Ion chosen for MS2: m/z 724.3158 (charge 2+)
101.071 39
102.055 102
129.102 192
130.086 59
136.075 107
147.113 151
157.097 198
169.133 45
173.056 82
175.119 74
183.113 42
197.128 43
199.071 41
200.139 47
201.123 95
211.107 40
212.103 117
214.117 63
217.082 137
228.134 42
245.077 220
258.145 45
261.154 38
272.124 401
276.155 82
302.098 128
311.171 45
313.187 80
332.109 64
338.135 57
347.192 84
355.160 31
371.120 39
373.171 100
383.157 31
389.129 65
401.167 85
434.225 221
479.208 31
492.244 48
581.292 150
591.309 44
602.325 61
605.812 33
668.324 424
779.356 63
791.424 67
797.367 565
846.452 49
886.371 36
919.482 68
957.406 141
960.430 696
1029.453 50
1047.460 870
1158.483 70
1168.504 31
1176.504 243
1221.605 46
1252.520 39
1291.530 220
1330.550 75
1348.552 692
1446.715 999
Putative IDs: {"VGDESYESFSAEK": "99%"}
Monoisotopic mass: 1446.6151 Da; Error: +1.4 ppm; Matched intensity: 72%; Cleavages seen: 12 of 12; Observed mass: 1446.617 Da; Stretches of unproven order: none
Fragment assignments:
imm E	102.055
a2	129.102
y1-NH3	130.086
imm Y	136.075
y1	147.113
b2	157.097
internal GD	173.056
internal ES-H2O	199.071
internal ES	217.082
internal DE	245.077
y2-H2O	258.145
b3	272.124
y2	276.155
internal GDE	302.098
internal DES	332.109
y3	347.192
a4	373.171
b4-H2O	383.157
internal GDES	389.129
b4	401.167
y4	434.225
y5	581.292
y6	668.324
y7-H2O	779.356
y7	797.367
y8	960.430
y9-H2O	1029.453
y9	1047.460
y10-H2O	1158.483
y10	1176.504
y11	1291.530
y12-H2O	1330.550
y12	1348.552

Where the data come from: Biological source: Nicotiana benthamiana. Digestion was done with trypsin. The peak lists were processed by MaxQuant, which moves fragments of known charge to their 1+ m/z.